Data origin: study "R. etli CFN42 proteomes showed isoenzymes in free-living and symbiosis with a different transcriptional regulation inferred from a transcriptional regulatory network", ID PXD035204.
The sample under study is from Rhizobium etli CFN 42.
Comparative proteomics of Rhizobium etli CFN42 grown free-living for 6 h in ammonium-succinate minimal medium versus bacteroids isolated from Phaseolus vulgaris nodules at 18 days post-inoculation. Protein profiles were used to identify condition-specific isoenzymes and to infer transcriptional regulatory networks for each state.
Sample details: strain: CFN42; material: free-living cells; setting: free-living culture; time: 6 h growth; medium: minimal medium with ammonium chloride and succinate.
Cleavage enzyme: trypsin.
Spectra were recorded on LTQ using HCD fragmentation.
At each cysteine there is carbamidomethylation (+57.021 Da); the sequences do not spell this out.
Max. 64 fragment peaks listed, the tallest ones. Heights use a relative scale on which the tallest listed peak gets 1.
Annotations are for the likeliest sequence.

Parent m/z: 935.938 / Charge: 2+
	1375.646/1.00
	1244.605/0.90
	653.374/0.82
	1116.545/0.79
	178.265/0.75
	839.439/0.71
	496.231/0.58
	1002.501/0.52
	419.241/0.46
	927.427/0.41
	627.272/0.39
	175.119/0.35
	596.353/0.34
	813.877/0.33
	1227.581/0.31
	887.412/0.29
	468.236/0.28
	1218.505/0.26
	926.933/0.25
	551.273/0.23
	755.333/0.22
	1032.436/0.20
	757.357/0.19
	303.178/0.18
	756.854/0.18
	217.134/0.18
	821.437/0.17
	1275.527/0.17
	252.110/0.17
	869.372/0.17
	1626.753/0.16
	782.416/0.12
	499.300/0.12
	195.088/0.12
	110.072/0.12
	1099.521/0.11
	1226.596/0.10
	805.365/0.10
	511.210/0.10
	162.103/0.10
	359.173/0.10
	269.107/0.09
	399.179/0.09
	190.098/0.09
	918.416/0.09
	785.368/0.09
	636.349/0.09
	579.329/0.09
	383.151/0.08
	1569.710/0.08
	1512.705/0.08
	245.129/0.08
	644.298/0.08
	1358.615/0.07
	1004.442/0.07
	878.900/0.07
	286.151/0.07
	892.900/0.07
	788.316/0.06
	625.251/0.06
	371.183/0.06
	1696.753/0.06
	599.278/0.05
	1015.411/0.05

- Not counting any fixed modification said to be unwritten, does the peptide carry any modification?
  None to report.

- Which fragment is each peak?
  175.119 y1, 303.178 y2, 499.300 y4, 596.353 y5, 653.374 y6, 782.416 y7, 839.439 y8, 1002.501 y9, 1116.545 y10, 1244.605 y11, 1375.646 y12, 1512.705 y13, 756.854 y13 2+, 785.368 y14 2+, 1626.753 y15, 813.877 y15 2+, 887.412 y16 2+, 245.129 b2, 359.173 b4, 496.231 b5, 627.272 b6, 755.333 b7, 869.372 b8, 1032.436 b9, 1218.505 b11, 1275.527 b12, 1696.753 b16, 286.151 y2-NH3, 579.329 y5-NH3, 636.349 y6-NH3, 1099.521 y10-NH3, 1226.596 y11-H2O, 1227.581 y11-NH3, 1358.615 y12-NH3, 805.365 y15-NH3 2+, 878.900 y16-NH3 2+, 1015.411 b9-NH3, 217.134 a2, 468.236 a5, 599.278 a6, 1004.442 a9, 926.933 prec-H2O 2+, 927.427 prec-NH3 2+, 195.088 int. GH, 252.110 int. GGH, 269.107 int. HM, 383.151 int. GGHM, 399.179 int. FGGH, 511.210 int. HMQN, 110.072 immonium H, 757.357 y13 2+ 13C

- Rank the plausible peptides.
  - PFGGHMQNYGEGPPVQR	0.99

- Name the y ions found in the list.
  y1, y2, y4, y5, y6, y7, y8, y9, y10, y11, y12, y13, y14, y15 and y16.

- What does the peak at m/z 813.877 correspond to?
  m/z 813.877 is assigned as y15 2+, that is, the last 15 residues (GGHMQNYGEGPPVQR), charge 2+.